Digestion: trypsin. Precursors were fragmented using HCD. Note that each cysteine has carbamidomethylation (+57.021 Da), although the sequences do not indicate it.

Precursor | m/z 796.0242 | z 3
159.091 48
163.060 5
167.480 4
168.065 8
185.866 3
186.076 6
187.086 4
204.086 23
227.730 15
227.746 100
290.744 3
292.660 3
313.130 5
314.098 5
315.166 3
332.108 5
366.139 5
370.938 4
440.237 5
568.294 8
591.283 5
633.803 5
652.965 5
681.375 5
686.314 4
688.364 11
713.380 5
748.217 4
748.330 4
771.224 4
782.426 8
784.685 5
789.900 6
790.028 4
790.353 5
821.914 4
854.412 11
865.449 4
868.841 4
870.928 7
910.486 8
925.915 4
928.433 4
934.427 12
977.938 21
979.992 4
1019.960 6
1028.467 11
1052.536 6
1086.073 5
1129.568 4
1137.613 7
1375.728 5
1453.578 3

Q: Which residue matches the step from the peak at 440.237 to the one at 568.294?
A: The interval measures 128.057 and matches glutamine (Q), residue mass 128.059.

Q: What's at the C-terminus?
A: Residue: arginine (R).

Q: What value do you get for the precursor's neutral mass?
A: 2385.051 Da = 3 × (m/z − 1.00728).

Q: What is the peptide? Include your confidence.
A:
1) GSWTSCSSGSHDNIQTIQHQR (0.99)

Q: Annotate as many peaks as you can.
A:
  159.091 imm. W
  313.130 b3-H2O
  440.237 y3
  568.294 y4
  681.375 y5
  782.426 y6
  790.028 precursor-H2O 3+
  790.353 precursor-NH3 3+
  854.412 y15 2+
  910.486 y7
  925.915 y16-NH3 2+
  934.427 y16 2+
  977.938 y17 2+
  1019.960 y18-NH3 2+
  1028.467 y18 2+
  1137.613 y9

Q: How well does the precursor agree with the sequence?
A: Taking 796.0245 as the calculated m/z, the error equals -0.4 ppm.

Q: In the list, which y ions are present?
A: y3, y4, y5, y6, y7, y9, y15, y16, y17 and y18.

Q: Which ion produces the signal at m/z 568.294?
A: m/z 568.294, ion y4, the last 4 residues (QHQR), charge 1+.

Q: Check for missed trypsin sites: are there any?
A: Zero.